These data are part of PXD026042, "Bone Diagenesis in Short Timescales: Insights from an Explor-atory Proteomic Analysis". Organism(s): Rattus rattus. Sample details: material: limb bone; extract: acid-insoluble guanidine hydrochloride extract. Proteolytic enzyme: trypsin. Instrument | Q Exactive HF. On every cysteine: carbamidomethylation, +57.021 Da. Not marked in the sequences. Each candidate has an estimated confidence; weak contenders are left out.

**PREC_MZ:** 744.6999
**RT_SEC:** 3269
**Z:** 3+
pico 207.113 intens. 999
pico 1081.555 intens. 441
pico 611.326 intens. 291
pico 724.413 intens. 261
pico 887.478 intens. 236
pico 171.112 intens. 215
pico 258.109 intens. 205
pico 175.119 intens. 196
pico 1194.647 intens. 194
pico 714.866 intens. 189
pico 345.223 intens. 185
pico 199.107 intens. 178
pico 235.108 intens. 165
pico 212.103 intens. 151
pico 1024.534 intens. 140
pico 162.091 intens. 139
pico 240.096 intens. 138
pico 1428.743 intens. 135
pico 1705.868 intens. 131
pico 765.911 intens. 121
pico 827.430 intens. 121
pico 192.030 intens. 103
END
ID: SFQENPTSFLGHYLHEVAR
Confidence: high
Formula: C101H146N28O30
Mass error: +0.9 ppm
Intensity explained: 88%
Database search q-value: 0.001
Protein match: Albumin (Alb, P02770)
Protein positions: 150-168
Precursor neutral mass: 2231.078 Da
Termini: one end was not made by the enzyme
Peak annotations: a2 207.11, y9 1081.56, y5 611.33, y6 724.41, y7 887.48, internal LG 171.11, internal QE 258.11, y1 175.12, y10 1194.65, y12++ 714.87, y3 345.22, internal PT 199.11, b2 235.11, internal NP 212.10, y8 1024.53, internal QE-H2O 240.10, y12 1428.74